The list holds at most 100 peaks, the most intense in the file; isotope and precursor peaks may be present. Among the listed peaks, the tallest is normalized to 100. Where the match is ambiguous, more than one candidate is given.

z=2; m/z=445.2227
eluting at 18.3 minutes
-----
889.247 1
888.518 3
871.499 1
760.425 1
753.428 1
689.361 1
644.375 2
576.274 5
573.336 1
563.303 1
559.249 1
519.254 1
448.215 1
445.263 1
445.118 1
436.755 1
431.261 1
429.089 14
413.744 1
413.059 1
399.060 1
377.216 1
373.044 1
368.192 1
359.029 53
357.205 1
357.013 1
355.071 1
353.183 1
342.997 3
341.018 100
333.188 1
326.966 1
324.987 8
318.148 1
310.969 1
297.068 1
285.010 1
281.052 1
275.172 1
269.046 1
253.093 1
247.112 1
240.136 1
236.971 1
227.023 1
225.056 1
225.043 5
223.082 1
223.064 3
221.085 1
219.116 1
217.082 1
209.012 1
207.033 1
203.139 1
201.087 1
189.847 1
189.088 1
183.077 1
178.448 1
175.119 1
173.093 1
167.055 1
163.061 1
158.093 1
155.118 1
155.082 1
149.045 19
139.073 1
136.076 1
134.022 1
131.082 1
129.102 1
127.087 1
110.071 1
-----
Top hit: EAIGADSAR
Conf.: 90%
Also possible: -
Molecular formula: C35H60N12O15
Precursor mass error: +0.8 ppm
Source protein: PIH1 domain-containing protein 1 (PIH1D1, Q9NWS0)
Position in protein: 15-23
Organism: Homo sapiens
Residues whose order the peaks leave open: E1-A2, S7-A8
Assigned peaks:
- y1-NH3, 158.093
- a2, 173.093
- y1, 175.119
- b2-H2O, 183.077
- b2, 201.087
- y3, 333.188
- b4-H2O, 353.183
- y4, 448.215
- y5, 519.254
- y6-NH3, 559.249
- y6, 576.274
- y7, 689.361

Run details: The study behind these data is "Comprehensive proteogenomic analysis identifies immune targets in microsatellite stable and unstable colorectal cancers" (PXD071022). Species: Homo sapiens. Sample conditions: material: primary tumor tissue (colon); clinical group: colorectal adenocarcinoma; extract: HLA class I peptides (W6/32 immunoprecipitation). No protease was used to prepare these peptides. Mass spectrometer: Orbitrap Ascend.